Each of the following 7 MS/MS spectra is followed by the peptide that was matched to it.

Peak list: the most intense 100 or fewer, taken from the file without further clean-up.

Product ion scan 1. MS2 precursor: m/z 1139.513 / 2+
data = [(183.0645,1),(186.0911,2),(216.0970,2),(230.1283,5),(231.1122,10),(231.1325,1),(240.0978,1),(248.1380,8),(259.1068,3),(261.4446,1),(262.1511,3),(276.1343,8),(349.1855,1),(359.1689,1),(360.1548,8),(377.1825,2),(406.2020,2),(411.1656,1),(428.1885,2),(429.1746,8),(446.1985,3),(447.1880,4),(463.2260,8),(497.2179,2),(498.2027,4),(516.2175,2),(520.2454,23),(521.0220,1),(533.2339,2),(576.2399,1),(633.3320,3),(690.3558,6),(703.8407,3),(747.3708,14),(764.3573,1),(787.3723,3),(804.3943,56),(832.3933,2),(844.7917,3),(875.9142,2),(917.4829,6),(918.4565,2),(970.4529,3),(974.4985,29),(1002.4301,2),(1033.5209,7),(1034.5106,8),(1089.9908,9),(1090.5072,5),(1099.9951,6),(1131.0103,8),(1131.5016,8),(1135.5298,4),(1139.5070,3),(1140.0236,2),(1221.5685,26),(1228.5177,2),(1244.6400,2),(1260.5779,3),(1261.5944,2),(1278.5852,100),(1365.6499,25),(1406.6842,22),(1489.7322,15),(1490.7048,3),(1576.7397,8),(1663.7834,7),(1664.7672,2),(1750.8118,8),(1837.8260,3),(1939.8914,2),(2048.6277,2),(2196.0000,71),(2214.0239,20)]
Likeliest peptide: QFTSSSSM[Oxidation]KGSC[Carbamidomethyl]GIGGGIGGGSSR
Probability: 99%
Mods: oxidation on M8 and carbamidomethylation on C12
Elemental formula: C89H148N30O36S2
Intensity explained: 59%
Cleavages seen: 16 of 23
Fragment assignments: 248.1380 (a2) | 259.1068 (b2-NH3) | 262.1511 (y2) | 276.1343 (b2) | 349.1855 (y3) | 359.1689 (b3-H2O) | 360.1548 (b3-NH3) | 377.1825 (b3) | 406.2020 (y4) | 446.1985 (b4-H2O) | 447.1880 (b4-NH3) | 463.2260 (y5) | 520.2454 (y6) | 533.2339 (b5-H2O) | 633.3320 (y7) | 690.3558 (y8) | 703.8407 (y16(2+)) | 747.3708 (y9) | 787.3723 (y10-NH3) | 804.3943 (y10) | 917.4829 (y11) | 974.4985 (y12) | 1131.0103 (precursor-NH3(2+)) | 1139.5070 (precursor(2+)) | 1221.5685 (y14) | 1260.5779 (y15-H2O) | 1278.5852 (y15) | 1406.6842 (y16) | 1576.7397 (y18-CH4SO) | 1663.7834 (y19-CH4SO) | 1750.8118 (y20-CH4SO)

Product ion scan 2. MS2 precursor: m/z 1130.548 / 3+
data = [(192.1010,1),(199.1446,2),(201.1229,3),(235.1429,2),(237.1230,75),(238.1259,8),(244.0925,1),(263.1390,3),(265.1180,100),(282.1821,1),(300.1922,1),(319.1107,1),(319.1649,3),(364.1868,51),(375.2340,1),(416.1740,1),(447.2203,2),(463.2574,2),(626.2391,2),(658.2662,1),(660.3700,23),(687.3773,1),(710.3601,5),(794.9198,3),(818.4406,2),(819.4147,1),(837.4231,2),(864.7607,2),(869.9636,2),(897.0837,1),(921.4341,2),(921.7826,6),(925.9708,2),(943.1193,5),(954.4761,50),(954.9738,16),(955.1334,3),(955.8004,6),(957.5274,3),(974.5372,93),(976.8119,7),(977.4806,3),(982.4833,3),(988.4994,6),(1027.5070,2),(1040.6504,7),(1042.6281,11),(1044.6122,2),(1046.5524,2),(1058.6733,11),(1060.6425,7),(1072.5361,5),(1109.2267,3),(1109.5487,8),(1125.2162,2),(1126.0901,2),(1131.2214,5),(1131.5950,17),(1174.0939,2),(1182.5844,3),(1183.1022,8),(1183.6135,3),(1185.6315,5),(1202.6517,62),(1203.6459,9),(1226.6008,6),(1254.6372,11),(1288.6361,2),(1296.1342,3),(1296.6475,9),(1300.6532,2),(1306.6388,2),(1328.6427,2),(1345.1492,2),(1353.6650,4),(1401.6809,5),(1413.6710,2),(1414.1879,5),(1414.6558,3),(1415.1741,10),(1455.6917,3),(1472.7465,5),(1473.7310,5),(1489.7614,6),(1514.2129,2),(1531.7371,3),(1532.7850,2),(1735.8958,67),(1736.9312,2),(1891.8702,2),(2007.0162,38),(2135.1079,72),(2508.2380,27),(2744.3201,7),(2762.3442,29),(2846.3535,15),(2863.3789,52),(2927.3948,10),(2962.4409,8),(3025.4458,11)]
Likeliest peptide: TYVVTGNM[Oxidation]GSNDKVGDFVATDLDTGRPSTTVR
Probability: 99%
Mods: oxidation on M8
Elemental formula: C142H229N41O53S
Intensity explained: 75%
Cleavages seen: 17 of 31
From protein: Desmoglein-1 (DSG1, Q02413)
Location: 391-422
Fragment assignments: 199.1446 (int(VV)) | 201.1229 (int(VT)) | 235.1429 (int(YV-CO)) | 237.1230 (a2) | 238.1259 (a2 13C) | 263.1390 (int(YV)) | 265.1180 (b2) | 282.1821 (int(VVT-H2O)) | 300.1922 (int(VVT)) | 364.1868 (b3) | 375.2340 (y3) | 463.2574 (b4) | 660.3700 (y6) | 794.9198 (y15(2+)) | 925.9708 (y17(2+)) | 954.4761 (y18(2+)) | 954.9738 (y18(2+) 13C) | 974.5372 (y9) | 1072.5361 (y10-NH3) | 1174.0939 (y22-NH3(2+)) | 1182.5844 (y22(2+)) | 1185.6315 (y11-NH3) | 1202.6517 (y11) | 1203.6459 (y11 13C) | 1300.6532 (y12-NH3) | 1413.6710 (y27(2+)) | 1455.6917 (y28-NH3(2+)) | 1472.7465 (y14-NH3) | 1489.7614 (y14) | 1735.8958 (y16) | 2007.0162 (y19) | 2135.1079 (y20) | 2508.2380 (y24) | 2762.3442 (y27-CH4SO) | 2863.3789 (y28-CH4SO) | 2927.3948 (y28) | 2962.4409 (y29-CH4SO)

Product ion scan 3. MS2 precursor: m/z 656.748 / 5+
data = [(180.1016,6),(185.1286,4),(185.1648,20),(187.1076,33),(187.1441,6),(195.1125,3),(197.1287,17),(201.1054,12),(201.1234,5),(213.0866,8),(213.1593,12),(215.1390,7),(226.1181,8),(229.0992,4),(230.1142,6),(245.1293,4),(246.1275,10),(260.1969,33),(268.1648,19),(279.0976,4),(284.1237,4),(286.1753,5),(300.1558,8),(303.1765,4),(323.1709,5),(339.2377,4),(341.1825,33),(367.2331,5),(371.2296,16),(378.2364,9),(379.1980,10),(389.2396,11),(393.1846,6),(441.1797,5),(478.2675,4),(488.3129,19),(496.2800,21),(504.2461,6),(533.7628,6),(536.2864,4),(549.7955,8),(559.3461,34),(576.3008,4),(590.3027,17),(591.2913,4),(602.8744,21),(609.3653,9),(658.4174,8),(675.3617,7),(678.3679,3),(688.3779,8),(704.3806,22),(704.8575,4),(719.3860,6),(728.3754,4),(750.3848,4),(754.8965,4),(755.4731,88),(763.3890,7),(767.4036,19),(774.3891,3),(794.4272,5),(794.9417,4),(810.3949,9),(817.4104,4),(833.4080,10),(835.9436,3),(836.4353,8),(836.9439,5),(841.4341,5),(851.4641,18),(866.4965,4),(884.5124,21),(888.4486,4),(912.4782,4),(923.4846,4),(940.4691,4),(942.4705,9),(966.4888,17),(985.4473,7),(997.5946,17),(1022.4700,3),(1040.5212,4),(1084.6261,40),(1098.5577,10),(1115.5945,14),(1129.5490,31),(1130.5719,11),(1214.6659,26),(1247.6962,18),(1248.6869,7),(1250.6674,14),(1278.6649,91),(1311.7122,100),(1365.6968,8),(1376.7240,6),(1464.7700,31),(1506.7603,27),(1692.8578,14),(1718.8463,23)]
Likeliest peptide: SVVLM[Oxidation]SHLGRPDGVPMPDKYSLEPVAVELK
Probability: 95%
Mods: oxidation on M5
Elemental formula: C146H239N37O44S2
Intensity explained: 41%
Cleavages seen: 15 of 29
From protein: Phosphoglycerate kinase 1 (PGK1, P00558)
Location: 57-86
Fragment assignments: 187.1076 (b2) | 260.1969 (y2) | 268.1648 (b3-H2O) | 286.1753 (b3) | 300.1558 (int(AVE)) | 341.1825 (int(PDK)) | 367.2331 (int(PVAV)) | 371.2296 (y3-H2O) | 378.2364 (y7(2+)) | 379.1980 (int(KYS)) | 389.2396 (y3) | 441.1797 (int(PMPD)) | 488.3129 (y4) | 496.2800 (int(PVAVE)) | 504.2461 (int(PDKY)) | 559.3461 (y5) | 609.3653 (int(PVAVEL)) | 658.4174 (y6) | 755.4731 (y7) | 794.4272 (y14(2+)) | 866.4965 (y8-H2O) | 884.5124 (y8) | 997.5946 (y9) | 1084.6261 (y10) | 1098.5577 (b20(2+)) | 1247.6962 (y11) | 1365.6968 (b13) | 1464.7700 (b14) | 1692.8578 (b16)

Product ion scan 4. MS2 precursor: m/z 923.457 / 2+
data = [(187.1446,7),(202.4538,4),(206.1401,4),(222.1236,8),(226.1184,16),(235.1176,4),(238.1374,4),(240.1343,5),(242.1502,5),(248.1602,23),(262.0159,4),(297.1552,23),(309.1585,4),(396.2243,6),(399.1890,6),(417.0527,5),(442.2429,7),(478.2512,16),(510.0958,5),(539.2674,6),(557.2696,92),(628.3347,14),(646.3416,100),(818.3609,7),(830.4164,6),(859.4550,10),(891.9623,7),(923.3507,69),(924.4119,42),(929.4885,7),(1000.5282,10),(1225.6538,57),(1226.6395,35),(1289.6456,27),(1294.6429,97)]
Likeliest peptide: KQNADPQAVTM[Oxidation]PATETK
Probability: 90%
Mods: oxidation on M11
Elemental formula: C76H128N22O29S
Intensity explained: 46%
Cleavages seen: 5 of 16
From protein: Melanoma-associated antigen D2 (MAGED2, Q9UNF1)
Location: 108-124
Fragment assignments: 226.1184 (int(PQ)) | 240.1343 (b2-NH3) | 248.1602 (y2) | 297.1552 (int(PQA)) | 396.2243 (int(PQAV)) | 399.1890 (int(PATE)) | 442.2429 (b4) | 478.2512 (y4) | 557.2696 (b5) | 628.3347 (y6-H2O) | 646.3416 (y6) | 1000.5282 (y10-CH4SO) | 1289.6456 (y12)

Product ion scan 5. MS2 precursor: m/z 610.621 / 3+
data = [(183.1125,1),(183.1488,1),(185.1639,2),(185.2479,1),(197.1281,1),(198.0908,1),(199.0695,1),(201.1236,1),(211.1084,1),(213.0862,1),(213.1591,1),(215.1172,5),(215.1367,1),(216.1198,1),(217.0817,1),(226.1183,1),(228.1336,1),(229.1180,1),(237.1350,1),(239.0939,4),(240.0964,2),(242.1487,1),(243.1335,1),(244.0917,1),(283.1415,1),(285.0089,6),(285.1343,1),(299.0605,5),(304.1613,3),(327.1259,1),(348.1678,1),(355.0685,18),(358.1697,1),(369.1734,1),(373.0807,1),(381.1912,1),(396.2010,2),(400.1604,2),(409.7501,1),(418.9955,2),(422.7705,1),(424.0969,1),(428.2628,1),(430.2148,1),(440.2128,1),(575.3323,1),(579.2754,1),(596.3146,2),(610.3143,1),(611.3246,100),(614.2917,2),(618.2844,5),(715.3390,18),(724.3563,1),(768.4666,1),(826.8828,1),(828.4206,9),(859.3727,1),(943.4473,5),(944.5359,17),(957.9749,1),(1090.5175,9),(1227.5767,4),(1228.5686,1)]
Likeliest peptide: INEM[Oxidation]VHFDLPGQEER
Probability: 99%
Mods: oxidation on M4
Elemental formula: C78H120N22O27S
Intensity explained: 24%
Cleavages seen: 8 of 14
From protein: ATPase family AAA domain-containing protein 3A (ATAD3A, Q9NVI7)
Location: 467-481
Fragment assignments: 211.1084 (b2-NH3) | 228.1336 (b2) | 283.1415 (int(PGQ)) | 304.1613 (y2) | 358.1697 (y6(2+)) | 400.1604 (int(HFD)) | 440.2128 (b4-CH4SO) | 614.2917 (y10(2+)) | 618.2844 (y5) | 715.3390 (y6) | 828.4206 (y7) | 943.4473 (y8) | 1090.5175 (y9) | 1227.5767 (y10)

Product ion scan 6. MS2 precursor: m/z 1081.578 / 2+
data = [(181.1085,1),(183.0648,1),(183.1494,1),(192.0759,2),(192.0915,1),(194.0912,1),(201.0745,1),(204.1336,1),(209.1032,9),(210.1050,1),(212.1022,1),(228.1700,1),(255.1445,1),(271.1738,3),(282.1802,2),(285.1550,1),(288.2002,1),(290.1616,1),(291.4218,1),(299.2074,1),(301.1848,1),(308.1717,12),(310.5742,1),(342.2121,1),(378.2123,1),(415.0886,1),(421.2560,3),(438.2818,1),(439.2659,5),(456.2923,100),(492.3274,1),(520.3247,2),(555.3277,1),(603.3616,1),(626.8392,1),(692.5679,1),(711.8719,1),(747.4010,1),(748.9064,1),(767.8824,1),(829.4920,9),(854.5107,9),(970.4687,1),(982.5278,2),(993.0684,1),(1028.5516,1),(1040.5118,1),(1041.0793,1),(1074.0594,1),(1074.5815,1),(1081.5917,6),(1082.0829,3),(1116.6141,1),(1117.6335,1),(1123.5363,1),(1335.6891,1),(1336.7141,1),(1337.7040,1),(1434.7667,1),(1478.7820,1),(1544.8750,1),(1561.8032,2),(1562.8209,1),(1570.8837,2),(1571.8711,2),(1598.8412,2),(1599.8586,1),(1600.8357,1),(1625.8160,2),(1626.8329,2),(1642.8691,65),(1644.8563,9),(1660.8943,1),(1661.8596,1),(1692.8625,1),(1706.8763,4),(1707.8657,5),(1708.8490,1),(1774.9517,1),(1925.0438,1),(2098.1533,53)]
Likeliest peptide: AHVIVM[Oxidation]AATNRPNSIDPALR
Probability: 90%
Mods: oxidation on M6
Elemental formula: C92H156N30O28S
Intensity explained: 64%
Cleavages seen: 8 of 19
From protein: Transitional endoplasmic reticulum ATPase (VCP, P55072)
Location: 339-358
Fragment assignments: 181.1085 (a2) | 209.1032 (b2) | 210.1050 (b2 13C) | 212.1022 (int(PN)) | 271.1738 (y2-NH3) | 282.1802 (int(PAL)) | 288.2002 (y2) | 290.1616 (b3-H2O) | 308.1717 (b3) | 342.2121 (y3-NH3) | 421.2560 (b4) | 438.2818 (y4-H2O) | 439.2659 (y4-NH3) | 456.2923 (y4) | 492.3274 (a5) | 520.3247 (b5) | 603.3616 (b6-CH4SO) | 626.8392 (y11(2+)) | 982.5278 (y9) | 1625.8160 (y15-NH3) | 1626.8329 (y15-NH3 13C) | 1642.8691 (b16-CH4SO) | 1706.8763 (b16) | 1707.8657 (b16 13C)

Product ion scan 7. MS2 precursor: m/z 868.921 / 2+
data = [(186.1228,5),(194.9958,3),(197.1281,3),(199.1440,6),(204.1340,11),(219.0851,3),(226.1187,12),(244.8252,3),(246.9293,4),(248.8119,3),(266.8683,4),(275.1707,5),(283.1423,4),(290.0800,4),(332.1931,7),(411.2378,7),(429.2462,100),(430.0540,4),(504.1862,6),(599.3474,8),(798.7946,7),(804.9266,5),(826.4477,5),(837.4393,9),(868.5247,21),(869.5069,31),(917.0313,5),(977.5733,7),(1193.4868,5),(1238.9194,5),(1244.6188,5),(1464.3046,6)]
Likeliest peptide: KDC[Carbamidomethyl]EVVM[Oxidation]M[Oxidation]IGLPGAGK
Probability: 90%
Mods: carbamidomethylation on C3, oxidation on M7 and oxidation on M8
Elemental formula: C72H125N19O24S3
Intensity explained: 51%
Cleavages seen: 5 of 15
From protein: Heterogeneous nuclear ribonucleoprotein U (HNRNPU, Q00839)
Location: 495-510
Fragment assignments: 186.1228 (y2-H2O) | 199.1440 (int(VV)) | 204.1340 (y2) | 226.1187 (b2-H2O) | 275.1707 (y3) | 283.1423 (int(PGAG)) | 290.0800 (int(C[Carbamidomethyl]E)) | 332.1931 (y4) | 429.2462 (y5) | 599.3474 (y7)

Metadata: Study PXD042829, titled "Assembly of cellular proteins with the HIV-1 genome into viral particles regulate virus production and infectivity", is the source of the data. Taxon: Homo sapiens. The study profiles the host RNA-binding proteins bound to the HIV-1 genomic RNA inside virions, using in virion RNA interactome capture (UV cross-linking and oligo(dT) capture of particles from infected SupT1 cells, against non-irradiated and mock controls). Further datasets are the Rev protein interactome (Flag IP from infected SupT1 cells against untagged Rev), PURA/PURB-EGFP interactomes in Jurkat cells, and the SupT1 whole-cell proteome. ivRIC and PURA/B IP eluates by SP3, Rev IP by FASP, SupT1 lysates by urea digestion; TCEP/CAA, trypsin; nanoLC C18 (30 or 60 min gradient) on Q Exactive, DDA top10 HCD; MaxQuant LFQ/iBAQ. Cleaved with trypsin. Instrument: Q Exactive. Note that fragments of known charge are reported as if singly charged.